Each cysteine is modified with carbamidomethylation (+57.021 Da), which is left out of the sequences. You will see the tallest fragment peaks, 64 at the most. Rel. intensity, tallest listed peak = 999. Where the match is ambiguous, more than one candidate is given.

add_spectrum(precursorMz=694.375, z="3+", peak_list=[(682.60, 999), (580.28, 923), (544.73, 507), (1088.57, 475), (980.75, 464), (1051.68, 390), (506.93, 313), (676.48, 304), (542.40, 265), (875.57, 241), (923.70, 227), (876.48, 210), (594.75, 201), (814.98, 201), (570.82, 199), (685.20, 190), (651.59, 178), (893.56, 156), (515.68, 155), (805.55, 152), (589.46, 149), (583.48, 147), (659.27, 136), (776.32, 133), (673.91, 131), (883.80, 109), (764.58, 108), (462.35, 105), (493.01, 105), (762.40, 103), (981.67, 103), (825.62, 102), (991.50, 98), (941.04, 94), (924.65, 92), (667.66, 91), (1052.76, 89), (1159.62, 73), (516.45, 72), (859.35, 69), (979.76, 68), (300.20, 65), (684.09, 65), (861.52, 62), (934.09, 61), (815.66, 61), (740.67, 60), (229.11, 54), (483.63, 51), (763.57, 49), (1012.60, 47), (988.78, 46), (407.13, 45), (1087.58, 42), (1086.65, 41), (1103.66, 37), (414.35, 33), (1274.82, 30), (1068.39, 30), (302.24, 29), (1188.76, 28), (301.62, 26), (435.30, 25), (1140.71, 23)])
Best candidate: EADHTLLLHAGPEIAVASTK(+8) (99%)
Modified residues: a heavy SILAC label on K20; Chemical formula: C85[13C]6H149N23[15N]2O30; Theoretical neutral mass: 2080.1044 Da; Matched intensity: 49%; Protein's organism: Staphylococcus aureus; Order not fixed by the main ion series: E1-A2, P12-V16, A17-K20
Annotated peaks:
- 414.35: y4
- 923.70: y9
- 980.75: y10
- 1051.68: y11
- 1188.76: y12
- 594.75: y12++
- 764.58: y15++
- 814.98: y16++
- 883.80: y17++
- 589.46: y17+++
- 941.04: y18++
- 893.56: b8
- 580.28: b11++
- 435.30: b4-H2O
- 762.40: b7-H2O
- 875.57: b8-H2O
- 1012.60: b9-H2O
- 542.40: b10-H2O++
- 1140.71: b11-H2O
- 570.82: b11-H2O++
- 684.09: b13-H2O++
- 740.67: b14-H2O++
- 825.62: b16-H2O++
- 462.35: y9++ or b13+++
- 651.59: y13++ or y19+++
- 763.57: b7-H2O iso1
- 924.65: y9 iso1
- 981.67: y10 iso1
- 1052.76: y11 iso1

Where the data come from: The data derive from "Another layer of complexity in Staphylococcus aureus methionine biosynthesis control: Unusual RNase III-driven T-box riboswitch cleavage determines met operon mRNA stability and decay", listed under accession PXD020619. Biological source: Staphylococcus aureus subsp. aureus str. Newman. Sample conditions: strain: Newman; material: cells; medium: chemically defined medium without methionine; treatment: methionine addition after methionine deprivation; dose: 10 mM methionine. The digest was prepared with trypsin. Fragments were measured at unit resolution, so match them within 0.5 m/z.